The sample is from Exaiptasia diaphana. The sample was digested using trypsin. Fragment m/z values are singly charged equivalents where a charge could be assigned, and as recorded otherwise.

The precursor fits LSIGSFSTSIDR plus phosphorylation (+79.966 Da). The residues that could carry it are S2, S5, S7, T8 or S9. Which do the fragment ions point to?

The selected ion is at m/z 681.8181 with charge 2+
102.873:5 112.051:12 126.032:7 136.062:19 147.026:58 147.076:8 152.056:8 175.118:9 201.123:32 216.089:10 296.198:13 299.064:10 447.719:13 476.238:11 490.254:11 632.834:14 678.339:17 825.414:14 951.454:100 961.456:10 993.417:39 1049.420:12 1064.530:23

The observation of y6+ at 678.339 and y7+ at 825.414 is consistent with S5 and inconsistent with S7. Looking at b2+ at 201.123 and y9+ at 1049.420, the match is with S5, not with S2. With the modification on S5 there is a fit to y6+ at 678.339 and y7+ at 825.414; with it on T8 there is not. The peptide is LSIGS[+79.9663]FSTSIDR; the site is S5.

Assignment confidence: confident, 99%
Identified fragments: 175.12 is y1+; 490.25 is y4+; 678.34 is y6+; 825.41 is y7+; 1049.42 is y9+; 201.12 is b2+; 447.72 is y8-H3PO4++; 951.45 is y9-H3PO4+; 476.24 is y9-H3PO4++; 1064.53 is y10-H3PO4+; 296.20 is b3-H2O+; 632.83 is p-H3PO4++